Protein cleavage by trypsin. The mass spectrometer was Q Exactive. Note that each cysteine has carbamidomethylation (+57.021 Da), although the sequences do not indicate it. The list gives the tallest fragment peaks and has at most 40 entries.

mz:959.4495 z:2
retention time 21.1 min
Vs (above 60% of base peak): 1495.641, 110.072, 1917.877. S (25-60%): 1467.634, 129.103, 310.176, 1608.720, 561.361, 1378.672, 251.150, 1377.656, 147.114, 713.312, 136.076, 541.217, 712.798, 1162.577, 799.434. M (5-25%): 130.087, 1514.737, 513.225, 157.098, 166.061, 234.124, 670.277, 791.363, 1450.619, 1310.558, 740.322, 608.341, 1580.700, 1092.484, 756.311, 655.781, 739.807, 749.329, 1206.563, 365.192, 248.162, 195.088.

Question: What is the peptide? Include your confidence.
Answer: GVSCHGSAPERGDNAIYK
Reliability: confident
Lower-ranked matches: n/a

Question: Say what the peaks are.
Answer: [(1495.641, "b15"), (110.072, "H immonium"), (1917.877, "parent"), (1467.634, "a15"), (129.103, "a2"), (310.176, "y2"), (1608.720, "b16"), (147.114, "y1"), (136.076, "Y immonium"), (541.217, "b5"), (712.798, "b14^2"), (1162.577, "y10"), (130.087, "y1-17"), (1514.737, "y14"), (513.225, "a5"), (157.098, "b2"), (1310.558, "b13"), (608.341, "y5"), (756.311, "b8"), (655.781, "b13^2"), (739.807, "b15-17^2"), (195.088, "int HG")]

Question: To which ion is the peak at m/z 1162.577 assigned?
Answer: m/z 1162.577 is y10: the last 10 residues (PERGDNAIYK), charge 1+.